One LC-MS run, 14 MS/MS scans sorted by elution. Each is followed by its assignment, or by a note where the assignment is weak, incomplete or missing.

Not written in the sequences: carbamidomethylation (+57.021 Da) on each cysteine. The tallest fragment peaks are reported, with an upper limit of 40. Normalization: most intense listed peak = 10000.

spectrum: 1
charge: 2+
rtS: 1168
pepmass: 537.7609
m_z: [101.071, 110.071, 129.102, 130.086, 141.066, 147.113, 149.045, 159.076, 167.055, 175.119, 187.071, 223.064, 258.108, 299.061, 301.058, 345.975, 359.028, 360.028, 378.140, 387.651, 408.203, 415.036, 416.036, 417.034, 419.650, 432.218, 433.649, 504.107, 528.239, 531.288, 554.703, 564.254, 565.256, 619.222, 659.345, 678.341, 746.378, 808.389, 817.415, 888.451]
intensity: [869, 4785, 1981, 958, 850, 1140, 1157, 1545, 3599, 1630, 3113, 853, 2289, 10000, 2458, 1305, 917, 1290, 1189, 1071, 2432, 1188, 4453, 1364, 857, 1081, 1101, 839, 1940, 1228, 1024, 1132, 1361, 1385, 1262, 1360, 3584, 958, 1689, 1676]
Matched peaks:
175.119	y1 +R
432.218	y3 +QE
531.288	y4 +V
659.345	y5 +Q
746.378	y6 +S
817.415	y7 +A
888.451	y8 +A
187.071	b2 +GE
258.108	b3 +A
159.076	a2
101.071	Imm-Q
Interpretation: GEAASQVQER (near certain)

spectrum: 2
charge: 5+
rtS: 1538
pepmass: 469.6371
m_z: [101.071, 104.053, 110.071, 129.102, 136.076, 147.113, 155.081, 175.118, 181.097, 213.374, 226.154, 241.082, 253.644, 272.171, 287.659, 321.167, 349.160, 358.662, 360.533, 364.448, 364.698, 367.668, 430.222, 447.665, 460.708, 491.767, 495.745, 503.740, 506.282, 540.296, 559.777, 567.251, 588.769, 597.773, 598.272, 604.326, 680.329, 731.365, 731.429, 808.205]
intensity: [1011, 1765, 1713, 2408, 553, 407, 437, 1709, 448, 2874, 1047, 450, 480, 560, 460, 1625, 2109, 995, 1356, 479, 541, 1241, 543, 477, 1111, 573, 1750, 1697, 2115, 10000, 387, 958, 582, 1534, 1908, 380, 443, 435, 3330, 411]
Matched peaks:
175.118	y1 +R
506.282	y4 +PPH
253.644	y4++
731.429	y6 +PK
491.767	y9++ +GGH
540.296	y10++ +P
360.533	y10+++
604.326	y12++ +GA
503.740	b12++
597.773	b14++ +MG
181.097	b2-CH4SO
588.769	b14-H2O++
155.081	internal-PG
226.154	internal-PK
349.160	internal-PGGH
104.053	Imm-M
110.071	Imm-H
598.272	b14++ isotope
Interpretation: M[+15.9949]PGGPKPGGGPGMGAPGGHPKPPHR (toss-up); else MPGGPKPGGGPGM[+15.9949]GAPGGHPKPPHR (toss-up)
The peaks do not settle the modification site.

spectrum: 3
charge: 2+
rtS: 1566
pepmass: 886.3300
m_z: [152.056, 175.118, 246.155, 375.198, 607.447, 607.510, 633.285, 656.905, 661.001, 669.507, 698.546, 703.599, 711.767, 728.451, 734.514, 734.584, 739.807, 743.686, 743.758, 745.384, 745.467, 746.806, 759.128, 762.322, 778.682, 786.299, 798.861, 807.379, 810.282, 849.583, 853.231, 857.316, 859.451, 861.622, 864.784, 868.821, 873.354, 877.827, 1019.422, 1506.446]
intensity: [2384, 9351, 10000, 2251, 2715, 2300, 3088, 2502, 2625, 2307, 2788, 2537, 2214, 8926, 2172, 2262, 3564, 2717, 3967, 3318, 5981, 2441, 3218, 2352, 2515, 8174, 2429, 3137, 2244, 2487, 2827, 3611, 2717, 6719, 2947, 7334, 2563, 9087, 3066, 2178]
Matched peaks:
175.118	y1 +R
246.155	y2 +A
375.198	y3 +E
877.827	prec-NH3++
Interpretation: ECYEEFCSYEEAR (very likely)

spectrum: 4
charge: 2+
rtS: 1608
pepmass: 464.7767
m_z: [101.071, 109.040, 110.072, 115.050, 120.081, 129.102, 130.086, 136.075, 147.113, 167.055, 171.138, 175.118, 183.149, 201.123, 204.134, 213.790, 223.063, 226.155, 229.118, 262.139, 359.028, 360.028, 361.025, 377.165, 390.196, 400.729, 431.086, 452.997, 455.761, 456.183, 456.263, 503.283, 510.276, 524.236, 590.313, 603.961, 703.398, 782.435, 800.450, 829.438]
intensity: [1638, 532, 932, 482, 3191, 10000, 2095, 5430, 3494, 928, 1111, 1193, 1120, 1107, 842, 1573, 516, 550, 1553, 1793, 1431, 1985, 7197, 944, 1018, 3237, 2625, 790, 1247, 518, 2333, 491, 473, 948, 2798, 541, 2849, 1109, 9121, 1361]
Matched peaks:
147.113	y1 +K
262.139	y2 +D
390.196	y4 +AG
503.283	y5 +L
590.313	y6 +S
703.398	y7 +L
800.450	y8 +P
400.729	y8++
226.155	b2 +KP
782.435	b8
129.102	y1-H2O
130.086	y1-NH3
456.263	prec-NH3++
Interpretation: KPLSLAGDK (near certain)

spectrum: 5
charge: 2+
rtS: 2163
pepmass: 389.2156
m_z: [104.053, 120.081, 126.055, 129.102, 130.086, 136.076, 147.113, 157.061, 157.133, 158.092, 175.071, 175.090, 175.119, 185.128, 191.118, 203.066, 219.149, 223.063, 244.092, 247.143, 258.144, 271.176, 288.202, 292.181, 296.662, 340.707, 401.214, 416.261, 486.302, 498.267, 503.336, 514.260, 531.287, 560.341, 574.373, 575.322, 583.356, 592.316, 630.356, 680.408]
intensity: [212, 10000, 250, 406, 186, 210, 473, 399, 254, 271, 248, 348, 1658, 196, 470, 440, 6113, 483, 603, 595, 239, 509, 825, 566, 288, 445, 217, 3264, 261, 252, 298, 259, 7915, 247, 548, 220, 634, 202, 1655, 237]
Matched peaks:
175.119	y1 +R
288.202	y2 +L
416.261	y4 +GA
531.287	y5 +D
630.356	y6 +V
247.143	b2 +FV
158.092	y1-NH3
271.176	y2-NH3
514.260	y5-NH3
219.149	a2
157.133	internal-AL-CO
185.128	internal-AL
244.092	internal-DGA
120.081	Imm-F
Interpretation: FVDGALR (near certain)

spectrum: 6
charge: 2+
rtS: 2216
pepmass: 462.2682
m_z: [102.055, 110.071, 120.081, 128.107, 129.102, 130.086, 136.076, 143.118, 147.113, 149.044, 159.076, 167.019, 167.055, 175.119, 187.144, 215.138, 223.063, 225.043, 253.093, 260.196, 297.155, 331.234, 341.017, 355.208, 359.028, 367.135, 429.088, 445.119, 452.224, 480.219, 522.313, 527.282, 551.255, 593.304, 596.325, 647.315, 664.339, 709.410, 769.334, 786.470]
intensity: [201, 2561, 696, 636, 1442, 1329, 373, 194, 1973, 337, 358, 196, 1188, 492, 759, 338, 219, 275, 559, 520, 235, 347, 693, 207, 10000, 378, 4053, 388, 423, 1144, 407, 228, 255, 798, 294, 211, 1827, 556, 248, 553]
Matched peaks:
147.113	y1 +K
260.196	y2 +I
331.234	y3 +A
786.470	y7
253.093	b2 +HD
367.135	b3 +N
480.219	b4 +I
593.304	b5 +I
297.155	b5++
664.339	b6 +A
129.102	y1-H2O
130.086	y1-NH3
647.315	b6-NH3
452.224	a4
110.071	Imm-H
Interpretation: HDNIIAIK (near certain)

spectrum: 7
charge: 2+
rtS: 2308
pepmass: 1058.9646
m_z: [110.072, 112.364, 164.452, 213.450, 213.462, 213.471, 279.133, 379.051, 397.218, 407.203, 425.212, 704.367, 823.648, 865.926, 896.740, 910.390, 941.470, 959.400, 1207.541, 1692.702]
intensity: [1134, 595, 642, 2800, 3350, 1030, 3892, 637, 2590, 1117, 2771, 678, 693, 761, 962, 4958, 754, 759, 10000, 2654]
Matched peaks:
1207.541	y11
1692.702	y16
425.212	b4
910.390	b9
407.203	b4-H2O
397.218	a4
110.072	Imm-H
Interpretation: SISHPESGDPPTMAEGEGYR (toss-up)

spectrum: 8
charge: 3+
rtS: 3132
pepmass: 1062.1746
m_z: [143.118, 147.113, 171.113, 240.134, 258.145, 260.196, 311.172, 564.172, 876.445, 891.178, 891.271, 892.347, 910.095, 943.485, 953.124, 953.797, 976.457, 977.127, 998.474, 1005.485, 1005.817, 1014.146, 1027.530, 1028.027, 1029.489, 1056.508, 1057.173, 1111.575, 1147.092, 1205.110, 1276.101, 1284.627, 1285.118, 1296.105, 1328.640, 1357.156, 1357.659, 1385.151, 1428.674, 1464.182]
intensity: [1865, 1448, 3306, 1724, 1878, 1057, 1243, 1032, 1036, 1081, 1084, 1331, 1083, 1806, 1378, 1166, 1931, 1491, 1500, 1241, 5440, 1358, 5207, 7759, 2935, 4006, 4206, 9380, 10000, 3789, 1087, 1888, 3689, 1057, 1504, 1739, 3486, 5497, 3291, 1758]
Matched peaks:
147.113	y1 +K
260.196	y2 +I
943.485	y15++
1027.530	y17++ +PA
1111.575	y19++ +PA
1147.092	y20++ +A
1284.627	y22++ +CD
1385.151	y25++ +GGS
1428.674	y26++ +S
1464.182	y27++ +A
171.113	b2 +VA
258.145	b3 +S
892.347	b10
1276.101	y22-NH3++
240.134	b3-H2O
311.172	b4-H2O
143.118	a2
1056.508	prec-NH3+++
1028.027	y17++ isotope
1285.118	y22++ isotope
Interpretation: VASASGGSCDAPAPAPFNHRPGRPYCPFIK (very likely)

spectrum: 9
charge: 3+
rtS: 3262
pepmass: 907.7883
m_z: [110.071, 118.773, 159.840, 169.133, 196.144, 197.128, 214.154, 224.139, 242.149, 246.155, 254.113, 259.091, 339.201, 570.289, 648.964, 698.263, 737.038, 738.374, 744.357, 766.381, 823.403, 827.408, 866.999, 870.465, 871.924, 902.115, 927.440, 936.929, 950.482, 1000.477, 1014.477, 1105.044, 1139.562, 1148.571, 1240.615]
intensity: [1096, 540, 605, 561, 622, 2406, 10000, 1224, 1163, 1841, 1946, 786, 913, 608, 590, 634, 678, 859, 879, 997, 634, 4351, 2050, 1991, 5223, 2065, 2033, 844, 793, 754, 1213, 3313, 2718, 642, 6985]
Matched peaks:
246.155	y2 +AR
870.465	y8
1139.562	y11 +PGD
570.289	y11++
744.357	y14++ +PNH
823.403	y16++ +AS
871.924	y17++ +P
1105.044	y21++
1148.571	y22++ +S
1240.615	y24++ +PS
827.408	y24+++
242.149	b2 +QI
339.201	b3 +P
927.440	y18-NH3++
224.139	b2-H2O
214.154	a2
902.115	prec-NH3+++
110.071	Imm-H
Interpretation: QIPSSPLQQPASPNHPGDSPLPTEAR (very likely)

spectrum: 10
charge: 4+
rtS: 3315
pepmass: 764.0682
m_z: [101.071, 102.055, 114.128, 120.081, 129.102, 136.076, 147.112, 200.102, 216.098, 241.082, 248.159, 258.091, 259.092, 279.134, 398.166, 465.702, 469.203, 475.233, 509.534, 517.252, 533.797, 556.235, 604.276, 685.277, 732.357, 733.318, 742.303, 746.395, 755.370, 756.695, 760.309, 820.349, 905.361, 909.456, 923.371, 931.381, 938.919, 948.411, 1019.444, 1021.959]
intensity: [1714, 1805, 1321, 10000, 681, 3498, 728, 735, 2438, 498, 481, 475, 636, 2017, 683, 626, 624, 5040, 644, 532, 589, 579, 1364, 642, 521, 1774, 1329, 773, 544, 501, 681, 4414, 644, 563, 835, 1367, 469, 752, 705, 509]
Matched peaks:
147.112	y1 +K
475.233	y4 +PCA
604.276	y5 +E
733.318	y6 +E
820.349	y7 +S
948.411	y8 +Q
1019.444	y9 +A
760.309	b8
923.371	b9 +Y
129.102	y1-H2O
931.381	y8-NH3
465.702	y8-H2O++
398.166	b4-H2O
469.203	b5-H2O
556.235	b6-H2O
685.277	b7-H2O
742.303	b8-H2O
905.361	b9-H2O
102.055	a1
200.102	internal-QA
216.098	internal-SQ
241.082	internal-EE-H2O
258.091	internal-PC
259.092	internal-EE
101.071	Imm-Q
120.081	Imm-F
136.076	Imm-Y
Interpretation: EGTQASEGYFSQSQEEEFAQSEEPCAK (very likely)

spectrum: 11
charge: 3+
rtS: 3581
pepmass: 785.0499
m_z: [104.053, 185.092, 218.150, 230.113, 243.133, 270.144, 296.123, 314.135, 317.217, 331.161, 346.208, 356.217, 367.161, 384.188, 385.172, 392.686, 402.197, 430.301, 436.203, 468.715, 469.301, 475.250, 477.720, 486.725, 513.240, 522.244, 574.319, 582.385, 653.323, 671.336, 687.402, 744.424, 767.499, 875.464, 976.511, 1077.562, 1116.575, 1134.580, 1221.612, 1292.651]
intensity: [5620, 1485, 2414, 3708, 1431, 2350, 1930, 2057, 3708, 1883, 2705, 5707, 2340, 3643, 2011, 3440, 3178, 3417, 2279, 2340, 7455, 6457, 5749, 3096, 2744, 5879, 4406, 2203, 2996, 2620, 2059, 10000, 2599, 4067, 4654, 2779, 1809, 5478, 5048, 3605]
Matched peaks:
218.150	y2 +AK
346.208	y3 +Q
475.250	y4 +E
574.319	y5 +V
687.402	y6 +L
744.424	y7 +G
875.464	y8 +M
976.511	y9 +T
1077.562	y10 +T
1134.580	y11 +G
1221.612	y12 +S
1292.651	y13 +A
230.113	b2 +QT
331.161	b3 +T
402.197	b4 +A
671.336	b7 +PAT
1116.575	y11-H2O
314.135	b3-NH3
384.188	b4-H2O
385.172	b4-NH3
653.323	b7-H2O
270.144	internal-TAP
104.053	Imm-M
Interpretation: QTTAPATMSTAASGTTMGLVEQAK (near certain)

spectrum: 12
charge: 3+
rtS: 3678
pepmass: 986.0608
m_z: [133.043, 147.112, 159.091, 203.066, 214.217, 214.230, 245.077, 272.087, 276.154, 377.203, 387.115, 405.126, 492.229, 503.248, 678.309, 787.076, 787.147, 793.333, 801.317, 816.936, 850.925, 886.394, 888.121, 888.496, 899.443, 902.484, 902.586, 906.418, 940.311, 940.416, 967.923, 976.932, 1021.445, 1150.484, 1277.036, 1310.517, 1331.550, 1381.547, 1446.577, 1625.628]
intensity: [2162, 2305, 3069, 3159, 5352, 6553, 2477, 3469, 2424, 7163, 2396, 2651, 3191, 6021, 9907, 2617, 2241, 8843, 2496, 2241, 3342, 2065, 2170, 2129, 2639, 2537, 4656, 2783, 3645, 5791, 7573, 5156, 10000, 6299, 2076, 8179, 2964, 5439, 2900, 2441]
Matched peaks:
147.112	y1 +K
276.154	y2 +E
377.203	y3 +T
492.229	y4 +D
678.309	y5 +W
793.333	y6 +D
906.418	y7 +L
1021.445	y8 +D
1150.484	y9 +E
1310.517	y10 +C
1381.547	y11 +A
1625.628	y13 +DE
203.066	b2 +DS
405.126	b4 +SD
1331.550	b12
1446.577	b13 +D
272.087	b3-H2O
387.115	b4-H2O
245.077	internal-DE
133.043	Imm-C(cam)
159.091	Imm-W
Interpretation: DSSDLQSSHCTLDEACEDLDWDTEK (near certain)

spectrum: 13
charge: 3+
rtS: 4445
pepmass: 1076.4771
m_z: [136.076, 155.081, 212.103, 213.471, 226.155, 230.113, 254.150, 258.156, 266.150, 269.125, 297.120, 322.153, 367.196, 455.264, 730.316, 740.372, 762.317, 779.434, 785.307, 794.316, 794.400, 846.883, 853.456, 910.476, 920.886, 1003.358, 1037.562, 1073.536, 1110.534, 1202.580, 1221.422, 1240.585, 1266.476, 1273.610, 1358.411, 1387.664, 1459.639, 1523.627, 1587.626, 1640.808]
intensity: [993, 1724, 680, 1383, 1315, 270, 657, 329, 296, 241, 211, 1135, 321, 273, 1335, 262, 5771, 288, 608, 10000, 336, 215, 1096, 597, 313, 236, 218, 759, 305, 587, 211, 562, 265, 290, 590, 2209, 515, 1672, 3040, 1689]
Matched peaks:
322.153	y2 +M[+15.9949]R
1003.358	y9
1221.422	y11 +MS
1587.626	y15
794.316	y15++
920.886	y18++ +PGV
455.264	b4
740.372	b9
853.456	b10 +I
910.476	b11 +G
1073.536	b12 +Y
1202.580	b13 +E
1273.610	b14 +A
1387.664	b15 +N
1640.808	b18 +PGV
258.156	y2-CH4SO
1523.627	y15-CH4SO
762.317	y15-CH4SO++
785.307	y15-H2O++
155.081	internal-PG
212.103	internal-NP
254.150	internal-PGV
266.150	internal-PPA
269.125	internal-NPG
367.196	internal-PPAT
136.076	Imm-Y
Interpretation: FPPLGGGGGIGYEANPGVPPATMSGSMM[+15.9949]GSDM[+15.9949]R (toss-up); else FPPLGGGGGIGYEANPGVPPATMSGSM[+15.9949]MGSDM[+15.9949]R (toss-up)
The peaks do not settle the modification site.

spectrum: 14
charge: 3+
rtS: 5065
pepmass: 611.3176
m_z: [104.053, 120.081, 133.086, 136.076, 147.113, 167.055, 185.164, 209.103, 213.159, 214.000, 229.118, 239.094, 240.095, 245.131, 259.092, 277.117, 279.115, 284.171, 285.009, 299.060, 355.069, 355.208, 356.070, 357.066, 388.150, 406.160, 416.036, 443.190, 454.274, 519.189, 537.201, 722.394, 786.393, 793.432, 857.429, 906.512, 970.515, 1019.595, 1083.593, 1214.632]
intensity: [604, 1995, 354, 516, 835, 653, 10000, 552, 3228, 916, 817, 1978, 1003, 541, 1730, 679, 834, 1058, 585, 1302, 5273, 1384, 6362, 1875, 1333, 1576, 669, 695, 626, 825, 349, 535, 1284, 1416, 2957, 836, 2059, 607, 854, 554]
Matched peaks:
147.113	y1 +K
284.171	y2 +H
355.208	y3 +A
454.274	y4 +V
786.393	y7 +NM[+15.9949]A
857.429	y8 +A
970.515	y9 +L
1083.593	y10 +L
1214.632	y11 +M
213.159	b2 +LV
722.394	y7-CH4SO
793.432	y8-CH4SO
906.512	y9-CH4SO
1019.595	y10-CH4SO
185.164	a2
209.103	internal-AH
229.118	internal-VE
245.131	internal-ML
259.092	internal-EE
277.117	internal-EF
279.115	internal-FM
388.150	internal-EEF-H2O
406.160	internal-EEF
537.201	internal-EEFM
104.053	Imm-M
120.081	Imm-F
Interpretation: LVEEFMLLANM[+15.9949]AVAHK (near certain)

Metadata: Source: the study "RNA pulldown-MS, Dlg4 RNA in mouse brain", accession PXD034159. Species sampled: Mus musculus. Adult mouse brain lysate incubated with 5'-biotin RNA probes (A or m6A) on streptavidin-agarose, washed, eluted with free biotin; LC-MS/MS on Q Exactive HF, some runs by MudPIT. Digestion was done with trypsin. Note that the instrument was Q Exactive HF.